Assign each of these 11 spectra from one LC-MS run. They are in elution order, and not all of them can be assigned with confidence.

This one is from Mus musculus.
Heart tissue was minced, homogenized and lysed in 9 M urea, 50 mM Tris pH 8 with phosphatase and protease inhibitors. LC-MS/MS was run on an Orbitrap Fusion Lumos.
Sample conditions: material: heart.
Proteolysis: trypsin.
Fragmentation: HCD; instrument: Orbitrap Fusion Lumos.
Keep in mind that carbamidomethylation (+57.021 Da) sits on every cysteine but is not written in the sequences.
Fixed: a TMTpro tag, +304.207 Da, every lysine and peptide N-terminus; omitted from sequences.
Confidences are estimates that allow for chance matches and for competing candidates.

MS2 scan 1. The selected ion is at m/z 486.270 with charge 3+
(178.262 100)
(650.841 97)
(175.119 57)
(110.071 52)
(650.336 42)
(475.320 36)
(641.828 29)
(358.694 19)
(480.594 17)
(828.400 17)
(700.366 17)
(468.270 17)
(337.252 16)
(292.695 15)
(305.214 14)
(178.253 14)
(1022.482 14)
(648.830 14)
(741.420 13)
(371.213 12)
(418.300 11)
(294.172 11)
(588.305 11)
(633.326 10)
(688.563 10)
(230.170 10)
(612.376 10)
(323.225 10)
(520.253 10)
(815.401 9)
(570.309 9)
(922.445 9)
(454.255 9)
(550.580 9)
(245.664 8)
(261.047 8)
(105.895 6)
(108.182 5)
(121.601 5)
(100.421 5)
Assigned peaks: 175.119 -> y_1 +R | 294.172 -> y_4^2+ +QQR | 358.694 -> y_5^2+ +E | 520.253 -> y_8^2+ +GHE | 418.300 -> b_1 +L | 475.320 -> b_2 +G | 612.376 -> b_3 +H | 741.420 -> b_4 +E | 371.213 -> b_4^2+ | 570.309 -> y_4-NH3 | 828.400 -> y_6-NH3 | 1022.482 -> y_8-NH3 | 633.326 -> b_8-NH3^2+ | 480.594 -> precursor-NH3^3+ | 110.071 -> immonium H | 305.214 -> intact tag
Call: LGHEEQQRR
P(correct): 0.99
Calculated monoisotopic mass: 1455.7867 Da | Source protein: Reticulocalbin-2 (Rcn2, Q8BP92) | Species: Mus musculus | Stretches of unproven order: Q6-R8

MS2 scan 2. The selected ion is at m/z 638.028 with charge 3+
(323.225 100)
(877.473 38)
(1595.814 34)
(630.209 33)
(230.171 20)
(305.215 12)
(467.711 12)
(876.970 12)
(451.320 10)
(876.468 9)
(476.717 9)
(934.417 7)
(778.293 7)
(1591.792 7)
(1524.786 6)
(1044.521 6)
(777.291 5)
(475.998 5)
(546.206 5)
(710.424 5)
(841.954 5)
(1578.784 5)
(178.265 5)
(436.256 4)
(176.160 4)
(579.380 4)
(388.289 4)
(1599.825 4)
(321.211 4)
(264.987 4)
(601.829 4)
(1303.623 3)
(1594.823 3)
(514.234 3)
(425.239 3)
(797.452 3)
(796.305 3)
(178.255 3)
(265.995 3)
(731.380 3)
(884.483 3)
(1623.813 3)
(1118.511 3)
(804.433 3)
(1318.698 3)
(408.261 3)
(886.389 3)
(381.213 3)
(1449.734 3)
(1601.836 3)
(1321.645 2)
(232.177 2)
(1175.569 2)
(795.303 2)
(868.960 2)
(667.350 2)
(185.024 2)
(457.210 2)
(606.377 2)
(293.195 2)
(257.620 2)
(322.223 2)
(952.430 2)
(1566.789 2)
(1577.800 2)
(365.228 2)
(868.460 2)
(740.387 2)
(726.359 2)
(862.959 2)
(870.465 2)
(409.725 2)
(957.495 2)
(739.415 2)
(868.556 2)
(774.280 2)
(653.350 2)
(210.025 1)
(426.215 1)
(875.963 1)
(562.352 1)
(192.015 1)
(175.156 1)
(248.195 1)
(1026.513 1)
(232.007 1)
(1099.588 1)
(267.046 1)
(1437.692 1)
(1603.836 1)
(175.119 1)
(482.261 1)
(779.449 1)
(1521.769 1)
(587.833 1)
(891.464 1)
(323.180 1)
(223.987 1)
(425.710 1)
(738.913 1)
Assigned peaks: 451.320 -> y_1 +K | 579.380 -> y_2 +Q | 710.424 -> y_3 +M | 797.452 -> y_4 +S | 884.483 -> y_5 +S | 1044.521 -> y_6 +C | 738.913 -> y_7^2+ +K | 436.256 -> b_1 +M | 868.556 -> b_2 +K | 601.829 -> b_5^2+ +CSS | 667.350 -> b_6^2+ +M | 731.380 -> b_7^2+ +Q | 562.352 -> y_2-NH3 | 779.449 -> y_4-H2O | 1026.513 -> y_6-H2O | 408.261 -> a_1 | 305.215 -> intact tag | 739.415 -> y_7^2+ M+1
Call: MKCSSMQK
P(correct): 0.90
Calculated monoisotopic mass: 1911.0562 Da | Source protein: Albumin (Alb, P07724) | Species: Mus musculus | Stretches of unproven order: none

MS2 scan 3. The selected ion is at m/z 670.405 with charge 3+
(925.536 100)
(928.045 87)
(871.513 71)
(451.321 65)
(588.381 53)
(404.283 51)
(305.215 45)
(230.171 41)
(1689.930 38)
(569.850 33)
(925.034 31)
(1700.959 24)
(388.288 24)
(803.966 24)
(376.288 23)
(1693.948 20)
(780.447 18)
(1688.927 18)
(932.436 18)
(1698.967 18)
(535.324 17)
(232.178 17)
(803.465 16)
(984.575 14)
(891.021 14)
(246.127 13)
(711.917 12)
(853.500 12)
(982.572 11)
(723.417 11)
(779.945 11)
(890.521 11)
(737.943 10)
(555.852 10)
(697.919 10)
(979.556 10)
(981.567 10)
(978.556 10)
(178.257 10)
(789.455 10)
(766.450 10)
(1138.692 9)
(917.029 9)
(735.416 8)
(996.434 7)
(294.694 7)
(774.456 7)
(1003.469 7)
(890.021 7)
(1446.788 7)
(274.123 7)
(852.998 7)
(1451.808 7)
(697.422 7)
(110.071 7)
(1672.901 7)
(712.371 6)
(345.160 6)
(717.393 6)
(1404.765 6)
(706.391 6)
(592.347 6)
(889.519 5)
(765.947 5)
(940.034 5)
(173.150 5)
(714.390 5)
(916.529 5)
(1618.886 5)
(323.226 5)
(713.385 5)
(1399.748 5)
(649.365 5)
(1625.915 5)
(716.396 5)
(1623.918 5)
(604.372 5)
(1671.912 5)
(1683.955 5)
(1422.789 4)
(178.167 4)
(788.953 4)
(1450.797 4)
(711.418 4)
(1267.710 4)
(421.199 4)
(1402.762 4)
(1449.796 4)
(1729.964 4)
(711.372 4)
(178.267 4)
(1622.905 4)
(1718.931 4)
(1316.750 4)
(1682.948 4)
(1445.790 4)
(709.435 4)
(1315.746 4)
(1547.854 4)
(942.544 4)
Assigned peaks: 451.321 -> y_1 +K | 588.381 -> y_2 +H | 294.694 -> y_2^2+ | 774.456 -> y_3 +W | 871.513 -> y_4 +P | 709.435 -> y_7^2+ +GGK | 737.943 -> y_8^2+ +G | 803.465 -> y_9^2+ +M | 404.283 -> b_1 +V | 535.324 -> b_2 +M | 592.347 -> b_3 +G | 649.365 -> b_4 +G | 706.391 -> b_5 +G | 1138.692 -> b_6 +K | 569.850 -> b_6^2+ | 711.418 -> b_8^2+ +PW | 779.945 -> b_9^2+ +H | 853.500 -> y_4-H2O | 376.288 -> a_1 | 421.199 -> internal PWH | 604.372 -> internal GGGK | 110.071 -> immonium H | 305.215 -> intact tag | 780.447 -> b_9^2+ M+1 | 803.966 -> y_9^2+ M+1
Call: VMGGGKPWHK
P(correct): 0.99
Calculated monoisotopic mass: 2008.1862 Da | Source protein: Cysteine and glycine-rich protein 3 (Csrp3, P50462) | Species: Mus musculus | Stretches of unproven order: none

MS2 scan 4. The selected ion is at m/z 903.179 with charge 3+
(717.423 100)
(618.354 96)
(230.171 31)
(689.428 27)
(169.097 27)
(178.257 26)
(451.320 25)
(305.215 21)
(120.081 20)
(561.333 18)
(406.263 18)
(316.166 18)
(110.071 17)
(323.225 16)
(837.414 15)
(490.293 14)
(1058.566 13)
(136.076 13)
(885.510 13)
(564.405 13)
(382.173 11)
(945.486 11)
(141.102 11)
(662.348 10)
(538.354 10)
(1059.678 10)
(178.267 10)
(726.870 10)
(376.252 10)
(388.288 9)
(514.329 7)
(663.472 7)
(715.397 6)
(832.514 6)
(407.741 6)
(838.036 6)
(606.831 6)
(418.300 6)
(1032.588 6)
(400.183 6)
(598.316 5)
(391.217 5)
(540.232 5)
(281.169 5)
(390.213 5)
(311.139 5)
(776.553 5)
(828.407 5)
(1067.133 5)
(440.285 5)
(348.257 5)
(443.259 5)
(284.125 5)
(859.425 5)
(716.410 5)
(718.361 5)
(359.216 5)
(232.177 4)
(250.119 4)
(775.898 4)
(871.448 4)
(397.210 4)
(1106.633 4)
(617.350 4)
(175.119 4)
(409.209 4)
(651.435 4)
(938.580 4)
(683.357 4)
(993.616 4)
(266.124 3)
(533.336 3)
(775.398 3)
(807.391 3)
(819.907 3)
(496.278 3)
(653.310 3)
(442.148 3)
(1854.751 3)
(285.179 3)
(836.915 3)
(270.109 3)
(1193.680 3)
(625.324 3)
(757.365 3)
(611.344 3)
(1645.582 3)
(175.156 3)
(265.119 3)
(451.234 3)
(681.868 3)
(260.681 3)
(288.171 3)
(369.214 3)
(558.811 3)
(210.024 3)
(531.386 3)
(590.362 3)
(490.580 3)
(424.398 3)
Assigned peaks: 451.320 -> y_1 +K | 564.405 -> y_2 +L | 663.472 -> y_3 +V | 776.553 -> y_4 +L | 1059.678 -> y_7 +PAD | 406.263 -> b_1 +T | 715.397 -> b_4 +PPD | 945.486 -> b_6 +TE | 1058.566 -> b_7 +L | 598.316 -> b_8^2+ +H | 662.348 -> b_9^2+ +Q | 726.870 -> b_10^2+ +E | 775.398 -> b_11^2+ +P | 718.361 -> b_10-NH3^2+ | 110.071 -> immonium H | 305.215 -> intact tag | 775.898 -> b_11^2+ M+1
Call: TPPDTELHQEPVPADLVLK
P(correct): 0.98
Calculated monoisotopic mass: 2706.5089 Da | Source protein: FYVE and coiled-coil domain-containing protein 1 (Fyco1, Q8VDC1) | Species: Mus musculus | Stretches of unproven order: P2-D4, T5-E6, P13-D15

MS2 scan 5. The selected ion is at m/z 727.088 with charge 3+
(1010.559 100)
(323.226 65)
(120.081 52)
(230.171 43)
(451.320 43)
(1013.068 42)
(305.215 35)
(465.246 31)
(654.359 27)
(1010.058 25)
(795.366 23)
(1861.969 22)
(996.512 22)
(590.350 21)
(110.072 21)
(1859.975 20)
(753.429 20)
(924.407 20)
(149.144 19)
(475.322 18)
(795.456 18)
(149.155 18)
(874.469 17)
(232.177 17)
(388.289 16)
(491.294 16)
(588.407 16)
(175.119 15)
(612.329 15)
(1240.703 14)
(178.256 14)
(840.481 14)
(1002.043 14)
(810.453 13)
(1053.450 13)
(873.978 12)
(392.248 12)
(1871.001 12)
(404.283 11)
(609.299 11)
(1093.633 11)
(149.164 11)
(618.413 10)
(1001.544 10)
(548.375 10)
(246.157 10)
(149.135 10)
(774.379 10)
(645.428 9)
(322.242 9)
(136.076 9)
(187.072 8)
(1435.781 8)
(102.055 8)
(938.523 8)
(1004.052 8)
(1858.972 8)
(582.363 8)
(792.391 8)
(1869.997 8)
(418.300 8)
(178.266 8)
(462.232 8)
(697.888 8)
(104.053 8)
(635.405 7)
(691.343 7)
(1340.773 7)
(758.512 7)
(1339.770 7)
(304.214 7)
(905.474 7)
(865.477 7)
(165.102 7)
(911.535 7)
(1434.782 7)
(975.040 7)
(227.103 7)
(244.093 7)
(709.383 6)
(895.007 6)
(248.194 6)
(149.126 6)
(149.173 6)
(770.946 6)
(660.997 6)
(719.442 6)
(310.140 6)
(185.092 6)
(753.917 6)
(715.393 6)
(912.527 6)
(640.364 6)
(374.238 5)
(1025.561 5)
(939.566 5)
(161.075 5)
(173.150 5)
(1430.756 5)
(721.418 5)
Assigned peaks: 451.320 -> y_1 +K | 304.214 -> y_2^2+ +R | 1093.633 -> y_7 | 1240.703 -> y_8 +F | 1339.770 -> y_9 +V | 392.248 -> b_1 +S | 640.364 -> b_3 +FT | 840.481 -> b_5 +SL | 719.442 -> y_3-NH3 | 709.383 -> b_4-H2O | 721.418 -> precursor-NH3^3+ | 102.055 -> immonium E | 120.081 -> immonium F | 305.215 -> intact tag | 1340.773 -> y_9 M+1
Call: SFTSLVFSNGVERK
P(correct): 0.90
Calculated monoisotopic mass: 2178.2294 Da | Source protein: Titin (Ttn, A2ASS6) | Species: Mus musculus | Stretches of unproven order: F2-T3, S4-L5, S8-E12

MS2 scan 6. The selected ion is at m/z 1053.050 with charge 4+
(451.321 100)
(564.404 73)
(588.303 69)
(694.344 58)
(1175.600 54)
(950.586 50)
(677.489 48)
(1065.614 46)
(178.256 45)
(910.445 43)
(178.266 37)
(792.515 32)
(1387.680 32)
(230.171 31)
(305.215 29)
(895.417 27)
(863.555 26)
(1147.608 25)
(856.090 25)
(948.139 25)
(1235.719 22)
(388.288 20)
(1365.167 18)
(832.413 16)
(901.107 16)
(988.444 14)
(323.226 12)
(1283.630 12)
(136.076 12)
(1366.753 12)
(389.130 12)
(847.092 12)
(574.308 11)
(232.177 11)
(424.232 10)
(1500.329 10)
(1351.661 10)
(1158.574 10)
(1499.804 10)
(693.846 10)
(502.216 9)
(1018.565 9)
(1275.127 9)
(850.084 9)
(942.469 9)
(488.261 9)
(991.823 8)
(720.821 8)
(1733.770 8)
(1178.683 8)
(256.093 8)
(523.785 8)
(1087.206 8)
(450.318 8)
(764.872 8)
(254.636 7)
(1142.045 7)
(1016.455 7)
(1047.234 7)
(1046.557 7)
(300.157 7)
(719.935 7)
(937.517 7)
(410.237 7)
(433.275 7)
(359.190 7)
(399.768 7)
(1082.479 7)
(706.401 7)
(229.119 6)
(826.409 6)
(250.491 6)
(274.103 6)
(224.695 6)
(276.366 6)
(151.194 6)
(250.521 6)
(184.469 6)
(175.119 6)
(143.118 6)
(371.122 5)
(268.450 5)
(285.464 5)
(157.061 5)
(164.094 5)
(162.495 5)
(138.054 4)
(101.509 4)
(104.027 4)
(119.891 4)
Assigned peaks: 451.321 -> y_1 +K | 564.404 -> y_2 +L | 433.275 -> b_1 +Q | 424.232 -> b_4^2+ +REE | 488.261 -> b_5^2+ +Q | 1046.557 -> b_6 +A | 523.785 -> b_6^2+ | 1175.600 -> b_7 +E | 588.303 -> b_7^2+ | 1387.680 -> b_9 +PD | 694.344 -> b_9^2+ | 1158.574 -> b_7-NH3 | 764.872 -> b_11-NH3^2+ | 1018.565 -> a_6 | 1147.608 -> a_7 | 256.093 -> internal DGT-H2O | 274.103 -> internal DGT | 300.157 -> internal EVA | 136.076 -> immonium Y | 305.215 -> intact tag
Call: QREEQAEPDGTEVADKAGYLMGLNSAEM(ox)LK
P(correct): 0.50
Lower-ranked matches: QREEQAEPDGTEVADKAGYLM(ox)GLNSAEMLK (0.40)
The fragments leave the site open.
Source protein: Myosin, heavy polypeptide 13, skeletal muscle (Myh13, B1AR69) | Species: Mus musculus

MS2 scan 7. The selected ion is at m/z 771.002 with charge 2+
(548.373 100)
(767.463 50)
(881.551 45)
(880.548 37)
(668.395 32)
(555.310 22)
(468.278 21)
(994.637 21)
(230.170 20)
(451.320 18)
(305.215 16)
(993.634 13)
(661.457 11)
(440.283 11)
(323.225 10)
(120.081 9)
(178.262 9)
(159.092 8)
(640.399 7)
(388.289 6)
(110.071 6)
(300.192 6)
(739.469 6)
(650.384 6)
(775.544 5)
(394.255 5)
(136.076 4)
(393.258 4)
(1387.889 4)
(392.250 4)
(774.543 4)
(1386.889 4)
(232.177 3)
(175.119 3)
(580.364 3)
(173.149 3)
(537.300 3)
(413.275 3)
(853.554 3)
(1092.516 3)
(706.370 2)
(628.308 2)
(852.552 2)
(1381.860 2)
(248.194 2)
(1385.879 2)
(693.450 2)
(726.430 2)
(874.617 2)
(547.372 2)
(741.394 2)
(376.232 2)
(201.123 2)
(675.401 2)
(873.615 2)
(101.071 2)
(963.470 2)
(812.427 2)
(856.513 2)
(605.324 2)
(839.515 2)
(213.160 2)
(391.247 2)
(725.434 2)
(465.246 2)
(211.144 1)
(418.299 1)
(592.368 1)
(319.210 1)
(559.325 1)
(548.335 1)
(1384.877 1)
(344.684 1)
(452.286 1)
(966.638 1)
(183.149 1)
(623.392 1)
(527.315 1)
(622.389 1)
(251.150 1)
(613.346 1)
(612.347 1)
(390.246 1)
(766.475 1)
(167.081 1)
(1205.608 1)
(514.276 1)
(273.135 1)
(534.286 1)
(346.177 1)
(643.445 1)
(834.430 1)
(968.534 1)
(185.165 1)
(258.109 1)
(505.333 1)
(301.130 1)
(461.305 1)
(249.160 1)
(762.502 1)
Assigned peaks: 451.320 -> y_1 +K | 548.373 -> y_2 +P | 661.457 -> y_3 +I | 774.543 -> y_4 +I | 873.615 -> y_5 +V | 468.278 -> b_1 +Y | 555.310 -> b_2 +S | 668.395 -> b_3 +L | 767.463 -> b_4 +V | 880.548 -> b_5 +I | 993.634 -> b_6 +I | 643.445 -> y_3-H2O | 537.300 -> b_2-H2O | 650.384 -> b_3-H2O | 440.283 -> a_1 | 527.315 -> a_2 | 640.399 -> a_3 | 739.469 -> a_4 | 852.552 -> a_5 | 183.149 -> internal IP-CO | 185.165 -> internal LV-CO | 201.123 -> internal SL | 211.144 -> internal IP | 213.160 -> internal LV | 300.192 -> internal SLV | 413.275 -> internal SLVI | 136.076 -> immonium Y | 305.215 -> intact tag
Call: YSLVIIPK
P(correct): 0.99
Calculated monoisotopic mass: 1539.9885 Da | Source protein: Mitochondrial pyruvate carrier 2 (Mpc2, Q9D023) | Species: Mus musculus | Stretches of unproven order: none

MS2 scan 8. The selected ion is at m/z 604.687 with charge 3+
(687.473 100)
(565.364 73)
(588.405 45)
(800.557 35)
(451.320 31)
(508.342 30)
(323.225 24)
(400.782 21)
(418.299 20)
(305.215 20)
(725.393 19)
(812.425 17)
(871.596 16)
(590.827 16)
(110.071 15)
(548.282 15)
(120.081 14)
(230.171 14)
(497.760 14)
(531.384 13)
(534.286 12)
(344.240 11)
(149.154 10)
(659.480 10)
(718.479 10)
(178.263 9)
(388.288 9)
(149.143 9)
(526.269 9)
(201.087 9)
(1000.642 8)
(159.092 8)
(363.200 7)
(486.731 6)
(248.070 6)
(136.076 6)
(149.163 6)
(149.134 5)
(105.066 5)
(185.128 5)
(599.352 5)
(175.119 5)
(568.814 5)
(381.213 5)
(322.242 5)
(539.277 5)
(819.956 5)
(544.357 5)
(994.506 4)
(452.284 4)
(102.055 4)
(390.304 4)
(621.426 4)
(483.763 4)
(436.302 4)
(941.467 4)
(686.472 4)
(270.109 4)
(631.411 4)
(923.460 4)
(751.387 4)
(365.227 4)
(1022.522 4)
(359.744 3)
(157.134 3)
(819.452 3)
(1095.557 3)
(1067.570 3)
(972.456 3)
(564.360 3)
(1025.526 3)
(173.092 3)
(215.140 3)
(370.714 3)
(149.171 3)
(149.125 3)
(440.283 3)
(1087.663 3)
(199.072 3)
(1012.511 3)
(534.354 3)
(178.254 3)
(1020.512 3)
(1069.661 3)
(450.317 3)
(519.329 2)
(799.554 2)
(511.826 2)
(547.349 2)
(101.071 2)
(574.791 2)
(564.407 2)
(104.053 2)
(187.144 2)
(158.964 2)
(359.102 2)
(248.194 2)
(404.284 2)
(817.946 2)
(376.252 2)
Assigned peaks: 451.320 -> y_1 +K | 508.342 -> y_2 +G | 565.364 -> y_3 +G | 725.393 -> y_4 +C | 363.200 -> y_4^2+ | 812.425 -> y_5 +S | 941.467 -> y_6 +E | 1012.511 -> y_7 +A | 418.299 -> b_1 +L | 531.384 -> b_2 +L | 588.405 -> b_3 +G | 687.473 -> b_4 +V | 800.557 -> b_5 +L | 871.596 -> b_6 +A | 1000.642 -> b_7 +E | 1087.663 -> b_8 +S | 547.349 -> y_3-H2O | 923.460 -> y_6-H2O | 1069.661 -> b_8-H2O | 390.304 -> a_1 | 659.480 -> a_4 | 157.134 -> internal LA-CO | 173.092 -> internal AE-CO | 185.128 -> internal LA | 201.087 -> internal AE | 248.070 -> internal SC | 102.055 -> immonium E | 305.215 -> intact tag
Call: LLGVLAESCGGK
P(correct): 0.90
Calculated monoisotopic mass: 1811.0472 Da | Source protein: Threonine--tRNA ligase, mitochondrial (Tars2, Q3UQ84) | Species: Mus musculus | Stretches of unproven order: none

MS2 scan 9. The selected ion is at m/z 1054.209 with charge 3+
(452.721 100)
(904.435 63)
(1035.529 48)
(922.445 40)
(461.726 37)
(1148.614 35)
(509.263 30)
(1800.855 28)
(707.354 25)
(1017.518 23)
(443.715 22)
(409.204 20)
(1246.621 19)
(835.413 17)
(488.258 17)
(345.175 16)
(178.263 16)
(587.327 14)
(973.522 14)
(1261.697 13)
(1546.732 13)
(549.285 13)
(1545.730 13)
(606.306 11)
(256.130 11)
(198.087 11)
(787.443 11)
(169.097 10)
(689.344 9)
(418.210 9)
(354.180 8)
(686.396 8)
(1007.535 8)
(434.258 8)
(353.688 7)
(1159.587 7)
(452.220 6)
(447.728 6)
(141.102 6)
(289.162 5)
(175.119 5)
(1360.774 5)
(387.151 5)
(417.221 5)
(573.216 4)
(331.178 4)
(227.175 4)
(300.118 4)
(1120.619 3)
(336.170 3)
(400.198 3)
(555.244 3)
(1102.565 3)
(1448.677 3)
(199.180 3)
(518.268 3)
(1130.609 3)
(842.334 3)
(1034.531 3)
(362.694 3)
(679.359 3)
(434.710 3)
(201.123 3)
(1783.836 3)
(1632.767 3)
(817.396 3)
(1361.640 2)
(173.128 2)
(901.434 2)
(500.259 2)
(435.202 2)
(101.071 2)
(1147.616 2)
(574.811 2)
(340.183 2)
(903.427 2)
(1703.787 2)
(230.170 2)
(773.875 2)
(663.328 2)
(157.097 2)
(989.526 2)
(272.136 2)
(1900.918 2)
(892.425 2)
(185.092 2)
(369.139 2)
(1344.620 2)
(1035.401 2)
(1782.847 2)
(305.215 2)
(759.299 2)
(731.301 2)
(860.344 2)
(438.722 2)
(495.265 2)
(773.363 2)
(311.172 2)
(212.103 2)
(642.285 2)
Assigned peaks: 175.119 -> y_1 +R | 289.162 -> y_2 +N | 417.221 -> y_3 +Q | 488.258 -> y_4 +A | 587.327 -> y_5 +V | 686.396 -> y_6 +V | 787.443 -> y_7 +T | 973.522 -> y_8 +W | 1102.565 -> y_9 +E | 1159.587 -> y_10 +G | 1246.621 -> y_11 +S | 1361.640 -> y_12 +D | 1448.677 -> y_13 +S | 1545.730 -> y_14 +P | 773.363 -> y_14^2+ | 1632.767 -> y_15 +S | 1703.787 -> y_16 +A | 1800.855 -> y_17 +P | 434.258 -> b_1 +E | 549.285 -> b_2 +D | 606.306 -> b_3 +G | 707.354 -> b_4 +T | 835.413 -> b_5 +Q | 922.445 -> b_6 +S | 1035.529 -> b_7 +L | 1148.614 -> b_8 +I | 1261.697 -> b_9 +I | 1360.774 -> b_10 +V | 272.136 -> y_2-NH3 | 400.198 -> y_3-NH3 | 1344.620 -> y_12-NH3 | 1782.847 -> y_17-H2O | 1783.836 -> y_17-NH3 | 892.425 -> y_17-NH3^2+ | 689.344 -> b_4-H2O | 817.396 -> b_5-H2O | 904.435 -> b_6-H2O | 1017.518 -> b_7-H2O | 1130.609 -> b_8-H2O | 679.359 -> a_4 | 1007.535 -> a_7 | 1120.619 -> a_8 | 141.102 -> internal PA-CO | 157.097 -> internal SP-CO | 169.097 -> internal PA | 173.128 -> internal SL-CO | 185.092 -> internal SP | 199.180 -> internal LI-CO | 201.123 -> internal SL | 227.175 -> internal LI | 256.130 -> internal PAS | 300.118 -> internal PSD | 387.151 -> internal SPSD | 555.244 -> internal PASPSD | 573.216 -> internal PSDSGE | 101.071 -> immonium Q | 305.215 -> intact tag | 1546.732 -> y_14 M+1
Call: EDGTQSLIIVPASPSDSGEWTVVAQNR
P(correct): 0.99
Calculated monoisotopic mass: 3159.6009 Da | Source protein: Titin (Ttn, A2ASS6) | Species: Mus musculus | Stretches of unproven order: none

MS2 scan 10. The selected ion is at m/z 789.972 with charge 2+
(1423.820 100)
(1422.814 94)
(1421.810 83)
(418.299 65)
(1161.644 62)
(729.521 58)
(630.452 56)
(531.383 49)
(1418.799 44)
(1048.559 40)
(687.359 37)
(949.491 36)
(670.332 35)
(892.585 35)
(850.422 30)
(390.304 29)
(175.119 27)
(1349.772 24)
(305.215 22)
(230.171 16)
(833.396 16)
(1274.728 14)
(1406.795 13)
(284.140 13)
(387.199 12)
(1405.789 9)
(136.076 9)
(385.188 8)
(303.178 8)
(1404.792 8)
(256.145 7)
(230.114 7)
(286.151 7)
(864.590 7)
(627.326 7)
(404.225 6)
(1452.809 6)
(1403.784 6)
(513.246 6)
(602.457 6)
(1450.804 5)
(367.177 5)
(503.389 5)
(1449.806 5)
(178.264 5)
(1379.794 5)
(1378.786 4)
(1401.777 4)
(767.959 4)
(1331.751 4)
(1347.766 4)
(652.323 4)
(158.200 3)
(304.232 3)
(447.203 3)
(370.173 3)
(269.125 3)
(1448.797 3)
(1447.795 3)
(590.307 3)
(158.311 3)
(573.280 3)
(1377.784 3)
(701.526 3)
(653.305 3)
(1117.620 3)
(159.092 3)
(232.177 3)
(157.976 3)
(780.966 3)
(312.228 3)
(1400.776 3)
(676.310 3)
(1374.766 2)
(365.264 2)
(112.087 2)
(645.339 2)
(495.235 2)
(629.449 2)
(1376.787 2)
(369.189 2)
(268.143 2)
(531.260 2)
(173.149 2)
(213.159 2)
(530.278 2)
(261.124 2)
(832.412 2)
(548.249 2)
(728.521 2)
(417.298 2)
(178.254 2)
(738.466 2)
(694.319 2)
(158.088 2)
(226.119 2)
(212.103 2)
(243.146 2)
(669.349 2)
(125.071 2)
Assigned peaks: 175.119 -> y_1 +R | 303.178 -> y_2 +Q | 404.225 -> y_3 +T | 590.307 -> y_4 +W | 687.359 -> y_5 +P | 850.422 -> y_6 +Y | 949.491 -> y_7 +V | 1048.559 -> y_8 +V | 1161.644 -> y_9 +L | 418.299 -> b_1 +L | 531.383 -> b_2 +L | 630.452 -> b_3 +V | 729.521 -> b_4 +V | 892.585 -> b_5 +Y | 286.151 -> y_2-NH3 | 387.199 -> y_3-NH3 | 573.280 -> y_4-NH3 | 669.349 -> y_5-H2O | 670.332 -> y_5-NH3 | 832.412 -> y_6-H2O | 833.396 -> y_6-NH3 | 390.304 -> a_1 | 503.389 -> a_2 | 602.457 -> a_3 | 701.526 -> a_4 | 864.590 -> a_5 | 780.966 -> precursor-H2O^2+ | 212.103 -> internal TQ-H2O | 213.159 -> internal LV | 230.114 -> internal TQ | 256.145 -> internal PW-CO | 261.124 -> internal YP | 284.140 -> internal PW | 312.228 -> internal LVV | 367.177 -> internal PWT-H2O | 385.188 -> internal PWT | 447.203 -> internal YPW | 513.246 -> internal PWTQ | 548.249 -> internal YPWT | 112.087 -> immonium R-NH3 | 136.076 -> immonium Y | 159.092 -> immonium W | 305.215 -> intact tag
Call: LLVVYPWTQR
P(correct): 0.99
Calculated monoisotopic mass: 1577.9254 Da | Stretches of unproven order: none

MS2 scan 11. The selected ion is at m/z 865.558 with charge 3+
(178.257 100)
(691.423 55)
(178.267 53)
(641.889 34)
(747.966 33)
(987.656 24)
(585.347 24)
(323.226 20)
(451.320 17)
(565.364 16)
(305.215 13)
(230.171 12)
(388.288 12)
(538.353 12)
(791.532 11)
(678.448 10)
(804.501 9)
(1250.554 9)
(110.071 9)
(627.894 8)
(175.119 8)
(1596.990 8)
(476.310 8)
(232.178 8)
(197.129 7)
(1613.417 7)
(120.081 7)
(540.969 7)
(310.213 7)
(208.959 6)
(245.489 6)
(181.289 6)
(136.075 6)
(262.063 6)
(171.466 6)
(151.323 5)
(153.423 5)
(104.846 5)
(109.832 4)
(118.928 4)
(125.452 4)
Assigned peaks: 451.320 -> y_1 +K | 565.364 -> y_2 +N | 678.448 -> y_3 +L | 791.532 -> y_4 +L | 987.656 -> y_6 +PV | 476.310 -> b_3^2+ +VKD | 585.347 -> b_5^2+ +SM | 641.889 -> b_6^2+ +L | 691.423 -> b_7^2+ +V | 747.966 -> b_8^2+ +L | 804.501 -> b_9^2+ +L | 310.213 -> internal LPV | 305.215 -> intact tag
Call: VKDSMLVLLPVLLNK
P(correct): 0.99
Calculated monoisotopic mass: 2593.6426 Da | Source protein: Syntaxin-binding protein 3 (Stxbp3, Q60770) | Species: Mus musculus | Stretches of unproven order: V1-D3, S4-M5, P10-V11